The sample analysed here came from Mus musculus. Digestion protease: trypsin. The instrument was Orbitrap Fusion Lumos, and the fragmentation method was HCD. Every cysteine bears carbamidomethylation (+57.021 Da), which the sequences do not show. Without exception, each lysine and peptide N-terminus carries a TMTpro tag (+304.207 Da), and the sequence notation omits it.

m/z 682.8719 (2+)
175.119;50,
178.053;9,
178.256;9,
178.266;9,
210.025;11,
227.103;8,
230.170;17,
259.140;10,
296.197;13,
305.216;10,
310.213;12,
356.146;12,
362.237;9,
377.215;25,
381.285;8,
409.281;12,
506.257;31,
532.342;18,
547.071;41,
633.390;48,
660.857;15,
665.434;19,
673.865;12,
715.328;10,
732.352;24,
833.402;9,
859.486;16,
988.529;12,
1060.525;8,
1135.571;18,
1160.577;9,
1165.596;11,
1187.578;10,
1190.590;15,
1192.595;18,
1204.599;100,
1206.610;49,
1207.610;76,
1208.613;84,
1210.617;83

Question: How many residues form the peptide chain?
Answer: Residues: 10.

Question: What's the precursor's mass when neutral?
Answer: Evaluating 2 × (m/z − 1.00728) gives 1363.729 Da.

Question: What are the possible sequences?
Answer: {"GGLTPEETTR": "99%"}

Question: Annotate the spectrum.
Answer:
175.12  y1
259.14  y2-NH3
305.22  intact tag
356.15  internal-PEE
362.24  b1
377.22  y3
506.26  y4
532.34  b3
633.39  b4
673.87  precursor-H2O++
715.33  y6-NH3
732.35  y6
833.40  y7
859.49  b6
988.53  b7

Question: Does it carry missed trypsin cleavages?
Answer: None present.

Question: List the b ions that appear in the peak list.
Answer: b1, b3, b4, b6 and b7.